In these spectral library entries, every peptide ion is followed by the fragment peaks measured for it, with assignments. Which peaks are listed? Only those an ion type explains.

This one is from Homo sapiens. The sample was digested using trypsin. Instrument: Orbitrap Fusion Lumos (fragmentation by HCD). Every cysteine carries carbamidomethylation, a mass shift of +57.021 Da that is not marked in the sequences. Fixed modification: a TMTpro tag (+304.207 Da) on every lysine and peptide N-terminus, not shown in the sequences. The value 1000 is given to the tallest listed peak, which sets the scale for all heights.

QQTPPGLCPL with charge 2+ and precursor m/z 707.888
229.155 1000 <y2>
230.096 21 <internal CP-CO>
252.134 94 <internal PPG>
258.091 25 <internal CP>
268.166 18 <internal PGL>
305.214 28 <tag ion>
365.218 92 <internal PPGL>
371.175 89 <y3-H2O>
389.185 175 <y3>
405.278 27 <a1>
428.196 41 <internal PGLC>
433.273 152 <b1>
525.249 153 <internal PPGLC>
533.337 39 <a2>
561.332 309 <b2>
634.385 138 <a3>
644.369 143 <b3-H2O>
656.343 31 <y6>
662.380 814 <b3>
741.421 13 <b4-H2O>
753.396 132 <y7>
759.433 24 <b4>
913.506 159 <b6>
998.595 95 <a7>
1026.590 216 <b7>
1158.625 69 <a8>
1186.620 116 <b8>
Confidence: 0.99

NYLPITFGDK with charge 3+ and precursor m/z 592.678
120.081 222 <immonium F>
136.076 61 <immonium Y>
177.102 22 <internal FG-CO>
183.149 164 <internal LP-CO>
205.097 19 <internal FG>
211.144 71 <internal LP>
215.139 20 <internal IT>
221.128 181 <internal TF-CO>
249.123 39 <internal TF>
294.181 212 <internal PIT-H2O>
305.214 45 <tag ion>
306.145 11 <internal TFG>
312.192 119 <internal PIT>
320.124 11 <internal FGD>
385.722 16 <y4²⁺>
419.257 192 <b1>
451.320 250 <y1>
532.309 18 <y7-H2O²⁺>
541.314 15 <y7²⁺>
554.326 114 <a2>
566.347 194 <y2>
582.321 749 <b2>
605.358 17 <y3-H2O>
623.368 595 <y3>
667.409 114 <a3>
695.404 1000 <b3>
770.436 199 <y4>
792.457 34 <b4>
853.472 17 <y5-H2O>
871.483 205 <y5>
877.545 25 <a5>
905.540 92 <b5>
984.567 22 <y6>
988.577 81 <b6-H2O>
1006.586 35 <b6>
1081.619 49 <y7>
Confidence: 0.99

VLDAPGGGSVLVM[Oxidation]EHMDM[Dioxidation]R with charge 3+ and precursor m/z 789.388
155.081 35 <internal PG>
175.119 46 <y1>
212.103 82 <internal PGG>
269.124 87 <internal PGGG>
338.145 198 <y2>
356.156 67 <internal PGGGS>
361.141 37 <y5²⁺>
376.288 53 <a1>
404.283 159 <b1>
517.367 90 <b2>
632.394 489 <b3>
675.437 34 <a4>
703.431 1000 <b4>
721.276 41 <y5>
850.317 41 <y6>
857.505 57 <b6>
914.525 52 <b7>
933.354 154 <y7-CH4SO>
971.547 56 <b8>
997.351 62 <y7>
1032.422 156 <y8-CH4SO>
1040.568 228 <b9-H2O>
1058.579 167 <b9>
1096.420 58 <y8>
1145.506 117 <y9-CH4SO>
1157.647 138 <b10>
1270.731 72 <b11>
Confidence: 0.85

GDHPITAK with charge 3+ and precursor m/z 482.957
110.071 472 <immonium H>
183.149 634 <internal PI-CO>
211.144 140 <internal PI>
305.215 179 <tag ion>
307.665 435 <b3²⁺>
356.191 91 <b4²⁺>
412.733 48 <b5²⁺>
451.320 510 <y1>
454.252 53 <b6-H2O²⁺>
477.263 896 <b2>
522.357 383 <y2>
586.327 364 <a3>
596.312 82 <b3-H2O>
614.322 990 <b3>
623.405 1000 <y3>
736.489 165 <y4>
833.540 104 <y5>
Confidence: 0.99

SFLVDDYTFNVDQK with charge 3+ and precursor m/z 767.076
120.081 380 <immonium F>
136.075 519 <immonium Y>
215.102 47 <internal VD>
237.123 48 <internal YT-CO>
247.107 68 <internal YT-H2O>
262.118 124 <internal FN>
265.118 61 <internal YT>
305.214 104 <tag ion>
330.129 78 <internal VDD>
363.165 43 <internal TFN>
392.246 71 <b1>
451.320 557 <y1>
539.315 250 <b2>
561.367 51 <y2-H2O>
562.352 175 <y2-NH3>
579.378 354 <y2>
624.405 52 <a3>
652.399 801 <b3>
676.394 64 <y3-H2O>
694.405 868 <y3>
751.467 430 <b4>
793.474 212 <y4>
866.494 313 <b5>
890.490 68 <y5-NH3>
907.516 202 <y5>
981.520 1000 <b6>
1037.557 61 <y6-NH3>
1054.585 76 <y6>
1116.589 58 <a7>
1144.585 279 <b7>
1227.621 330 <b8-H2O>
1245.632 146 <b8>
Confidence: 0.99